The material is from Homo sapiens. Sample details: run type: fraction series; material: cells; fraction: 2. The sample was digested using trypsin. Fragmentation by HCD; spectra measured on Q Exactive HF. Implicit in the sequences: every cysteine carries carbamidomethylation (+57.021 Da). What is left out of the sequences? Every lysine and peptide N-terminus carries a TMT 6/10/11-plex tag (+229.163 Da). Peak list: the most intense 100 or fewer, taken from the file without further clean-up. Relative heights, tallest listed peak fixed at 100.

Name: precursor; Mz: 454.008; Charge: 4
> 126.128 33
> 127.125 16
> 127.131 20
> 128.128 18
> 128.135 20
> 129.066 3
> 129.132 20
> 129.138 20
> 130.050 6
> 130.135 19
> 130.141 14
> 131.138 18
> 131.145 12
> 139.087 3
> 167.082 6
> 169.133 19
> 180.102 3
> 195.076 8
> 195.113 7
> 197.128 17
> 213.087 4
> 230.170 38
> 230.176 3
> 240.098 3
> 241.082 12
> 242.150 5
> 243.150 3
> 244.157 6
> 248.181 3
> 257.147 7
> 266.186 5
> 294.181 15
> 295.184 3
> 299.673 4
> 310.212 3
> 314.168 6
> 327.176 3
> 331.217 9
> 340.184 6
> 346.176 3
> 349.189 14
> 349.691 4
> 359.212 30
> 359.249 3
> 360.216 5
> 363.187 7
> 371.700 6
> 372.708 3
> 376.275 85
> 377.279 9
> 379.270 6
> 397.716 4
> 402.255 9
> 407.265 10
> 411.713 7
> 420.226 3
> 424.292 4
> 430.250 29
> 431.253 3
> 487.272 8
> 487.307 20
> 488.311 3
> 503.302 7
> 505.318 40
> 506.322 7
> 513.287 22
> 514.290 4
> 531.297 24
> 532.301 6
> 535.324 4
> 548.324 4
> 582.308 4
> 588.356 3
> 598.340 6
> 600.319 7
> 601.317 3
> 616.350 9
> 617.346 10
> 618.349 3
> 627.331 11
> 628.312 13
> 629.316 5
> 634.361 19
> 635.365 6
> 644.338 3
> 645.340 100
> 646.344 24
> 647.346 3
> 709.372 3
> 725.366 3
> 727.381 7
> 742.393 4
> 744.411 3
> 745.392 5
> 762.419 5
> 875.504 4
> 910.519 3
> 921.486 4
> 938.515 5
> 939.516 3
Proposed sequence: EATNPPVIQEEK
Assignment confidence: firm, 99%
Next best: none
Mods: only the fixed ones
Molecular formula: C74[13C]8H135N17[15N]2O26
Calculated monoisotopic mass: 1812.0035 Da
Intensity explained: 82%
Protein's organism: Homo sapiens
Order taken from the database: P6-V7
Ions assigned: y1 +K (376.275), y2 +E (505.318), y3 +E (634.361), y4 +Q (762.419), y5 +I (875.504), b1 +E (359.212), b2 +A (430.250), b3 +T (531.297), b4 +N (645.340), b5 +P (742.393), b7 +PV (938.515), y1-NH3 (359.249), y2-H2O (487.307), y2-H2O 2+ (244.157), y3-H2O (616.350), y4-H2O (744.411), y4-NH3 (745.392), y4-H2O 2+ (372.708), b3-H2O (513.287), b4-H2O (627.331), b4-NH3 (628.312), b5-NH3 (725.366), b7-NH3 (921.486), a1 (331.217), a2 (402.255), a3 (503.302), a4 (617.346), a7 (910.519), internal PV-CO (169.133), internal PP (195.113), internal PV (197.128), internal IQ (242.150), internal PPV (294.181), internal PVI (310.212), internal PPVI (407.265), internal PPVIQ (535.324), whole tag (230.170), reporter (126.128), reporter (127.125), reporter (127.131), reporter (128.128), reporter (128.135), reporter (129.132), reporter (129.138), reporter (130.135), reporter (130.141), reporter (131.138), reporter (131.145), internal PPV isotope (295.184), b1 isotope (360.216), y1 isotope (377.279), b2 isotope (431.253), y2-H2O isotope (488.311), y2 isotope (506.322), b3-H2O isotope (514.290), b3 isotope (532.301), a4 isotope (618.349), b4-NH3 isotope (629.316), y3 isotope (635.365), b4 isotope (646.344), b4 2nd isotope (647.346), b7 isotope (939.516)